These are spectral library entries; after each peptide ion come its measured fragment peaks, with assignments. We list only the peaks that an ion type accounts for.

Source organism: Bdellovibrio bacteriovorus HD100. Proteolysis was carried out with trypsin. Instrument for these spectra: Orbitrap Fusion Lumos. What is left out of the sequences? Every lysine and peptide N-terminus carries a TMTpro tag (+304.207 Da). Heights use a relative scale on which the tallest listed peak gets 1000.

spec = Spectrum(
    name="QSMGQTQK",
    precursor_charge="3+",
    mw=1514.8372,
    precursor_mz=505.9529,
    ms2=[
    (230.1136,59,"QT internal"),
    (281.6789,108,"y2-NH3++"),
    (305.2142,156,"whole tag"),
    (395.7396,31,"y4-H2O++"),
    (405.2770,78,"a1"),
    (433.2727,447,"b1"),
    (451.3196,994,"y1"),
    (492.3097,105,"a2"),
    (502.2942,232,"b2-H2O"),
    (520.3045,1000,"b2"),
    (561.3691,56,"y2-H2O"),
    (562.3513,327,"y2-NH3"),
    (579.3779,355,"y2"),
    (623.3501,164,"a3"),
    (633.3342,108,"b3-H2O"),
    (651.3450,467,"b3"),
    (662.4153,29,"y3-H2O"),
    (663.4000,21,"y3-NH3"),
    (680.4266,300,"y3"),
    (708.3663,410,"b4"),
    (791.4604,17,"y4-NH3"),
    (836.4237,193,"b5"),
    (847.4950,17,"y5-H2O"),
    (848.4777,43,"y5-NH3"),
    (865.5057,25,"y5"),
    (909.4779,13,"a6"),
    (919.4642,27,"b6-H2O"),
    (937.4779,24,"b6")
]
)
P(correct): 0.99

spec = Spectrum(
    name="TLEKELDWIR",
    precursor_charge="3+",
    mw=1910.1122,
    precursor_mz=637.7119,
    ms2=[
    (271.1749,40,"y2-NH3"),
    (288.2025,47,"y2"),
    (305.2134,113,"whole tag"),
    (406.2603,118,"b1"),
    (474.2802,1000,"y3"),
    (519.3464,61,"b2"),
    (540.8481,36,"b4++"),
    (541.3484,48,"b4++ isotope"),
    (572.2772,34,"y4-NH3"),
    (589.3073,41,"y4"),
    (605.3697,156,"b5++"),
    (632.3696,110,"y7++"),
    (648.3829,69,"b3"),
    (661.9106,55,"b6++"),
    (702.3891,154,"y5"),
    (719.4224,470,"b7++"),
    (719.9243,529,"b7++ isotope"),
    (812.4626,137,"b8++")
]
)
P(correct): 0.99

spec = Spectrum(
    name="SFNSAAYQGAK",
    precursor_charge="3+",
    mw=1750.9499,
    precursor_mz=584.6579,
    ms2=[
    (136.0753,590,"imm. Y"),
    (207.1121,68,"AY-CO internal"),
    (235.1071,34,"AY internal"),
    (292.1286,90,"YQ internal"),
    (305.2136,76,"whole tag"),
    (392.2458,104,"b1"),
    (427.2385,15,"y5-NH3++"),
    (451.3188,507,"y1"),
    (521.3032,24,"b2-H2O"),
    (522.3557,263,"y2"),
    (539.3137,168,"b2"),
    (579.3771,1000,"y3"),
    (625.3608,27,"a3"),
    (653.3560,288,"b3"),
    (689.4281,48,"y4-H2O"),
    (690.4095,217,"y4-NH3"),
    (707.4346,177,"y4"),
    (712.3951,50,"a4"),
    (722.3777,336,"b4-H2O"),
    (740.3879,355,"b4"),
    (783.4298,105,"a5"),
    (793.4161,75,"b5-H2O"),
    (811.4246,460,"b5"),
    (854.4677,62,"a6"),
    (865.4387,43,"b6-NH3"),
    (870.4977,77,"y5"),
    (882.4618,646,"b6"),
    (941.5339,18,"y6"),
    (1017.5333,27,"a7"),
    (1045.5326,50,"b7")
]
)
P(correct): 0.99

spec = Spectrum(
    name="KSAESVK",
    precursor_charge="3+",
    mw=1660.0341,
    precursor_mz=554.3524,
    ms2=[
    (305.2137,489,"whole tag"),
    (369.2625,260,"b1++"),
    (412.7783,194,"b2++"),
    (434.2964,140,"y1-NH3"),
    (448.2979,227,"b3++"),
    (451.3189,1000,"y1"),
    (512.8161,555,"b4++"),
    (550.3895,278,"y2"),
    (556.3338,519,"b5++"),
    (605.8665,227,"b6++"),
    (637.4177,692,"y3"),
    (766.4625,409,"y4"),
    (837.4989,244,"y5"),
    (924.5342,572,"y6"),
    (1024.6215,155,"b4")
]
)
P(correct): 0.99

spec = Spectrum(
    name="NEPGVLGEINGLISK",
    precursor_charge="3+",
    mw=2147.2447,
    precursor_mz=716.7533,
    ms2=[
    (172.0712,59,"NG internal"),
    (228.1330,36,"IN internal"),
    (285.1553,154,"ING internal"),
    (300.1544,151,"LGE internal"),
    (305.2135,43,"whole tag"),
    (419.2578,82,"b1"),
    (451.3187,323,"y1"),
    (520.3027,24,"a2"),
    (538.3502,1000,"y2"),
    (548.2981,382,"b2"),
    (553.2953,21,"PGVLGE internal"),
    (633.4217,27,"y3-H2O"),
    (651.4337,638,"y3"),
    (684.3603,48,"b4-H2O"),
    (702.3716,356,"b4"),
    (764.5178,60,"y4"),
    (773.4458,167,"a5"),
    (783.4350,53,"b5-H2O"),
    (801.4399,801,"b5"),
    (821.5427,102,"y5"),
    (886.5248,35,"a6"),
    (914.5224,329,"b6"),
    (935.5817,145,"y6"),
    (971.5454,117,"b7"),
    (1100.5863,384,"b8"),
    (1213.6715,42,"b9"),
    (1384.7354,53,"b11")
]
)
P(correct): 0.99